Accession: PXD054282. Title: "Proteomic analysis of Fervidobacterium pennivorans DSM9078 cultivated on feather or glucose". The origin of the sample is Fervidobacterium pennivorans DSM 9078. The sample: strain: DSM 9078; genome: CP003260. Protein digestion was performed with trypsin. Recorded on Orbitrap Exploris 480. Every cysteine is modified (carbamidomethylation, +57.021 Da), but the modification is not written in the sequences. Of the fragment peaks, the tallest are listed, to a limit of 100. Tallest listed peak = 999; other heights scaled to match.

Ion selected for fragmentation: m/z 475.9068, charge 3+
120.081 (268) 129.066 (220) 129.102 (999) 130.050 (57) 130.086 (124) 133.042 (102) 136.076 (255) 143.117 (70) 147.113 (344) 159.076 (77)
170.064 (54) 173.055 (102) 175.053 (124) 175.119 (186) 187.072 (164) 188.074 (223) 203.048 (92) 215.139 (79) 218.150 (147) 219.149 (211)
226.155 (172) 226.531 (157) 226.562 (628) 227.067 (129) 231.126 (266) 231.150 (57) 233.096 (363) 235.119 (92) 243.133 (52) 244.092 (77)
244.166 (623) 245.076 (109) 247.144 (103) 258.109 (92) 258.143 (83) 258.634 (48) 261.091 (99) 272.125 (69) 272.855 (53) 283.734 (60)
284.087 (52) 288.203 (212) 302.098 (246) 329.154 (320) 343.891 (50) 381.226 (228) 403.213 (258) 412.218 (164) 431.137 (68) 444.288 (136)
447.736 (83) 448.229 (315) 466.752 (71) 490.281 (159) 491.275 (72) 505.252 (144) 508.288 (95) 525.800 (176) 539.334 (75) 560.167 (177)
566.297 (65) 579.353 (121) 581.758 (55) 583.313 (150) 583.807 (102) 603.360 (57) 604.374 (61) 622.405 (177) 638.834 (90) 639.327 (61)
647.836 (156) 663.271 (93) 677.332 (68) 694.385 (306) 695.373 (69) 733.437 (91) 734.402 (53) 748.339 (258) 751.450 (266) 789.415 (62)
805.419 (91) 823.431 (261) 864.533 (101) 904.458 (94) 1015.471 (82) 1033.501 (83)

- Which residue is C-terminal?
  Lysine (K)

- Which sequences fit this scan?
  MEDGEIELKHPK
How sure: high, 99%
Could also be: n/a

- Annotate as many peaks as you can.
  y1 147.113; y2 244.166; y3 381.226; y5 622.405; y6 751.450; y7 864.533; y9^2+ 525.800; y10^2+ 583.313; y11^2+ 647.836; b2 261.091; y1-H2O 129.102; y1-NH3 130.086; y2-H2O 226.155; y6-H2O 733.437; y11-H2O^2+ 638.834; y11-NH3^2+ 639.327; a2 233.096; EDG-H2O internal 284.087; EDG internal 302.098; ELKH internal 508.288

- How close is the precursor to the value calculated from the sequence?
  We calculate m/z 475.9063, so the error is +1.1 ppm.

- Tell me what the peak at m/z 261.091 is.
  m/z 261.091 is identified as b2, representing the first 2 residues (ME), charge 1+.

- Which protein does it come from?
  Vitamin B12-dependent ribonucleotide reductase (Ferpe_0850, H9UBS3), residues 268 to 279.

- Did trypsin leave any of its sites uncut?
  Uncut after K9; total 1.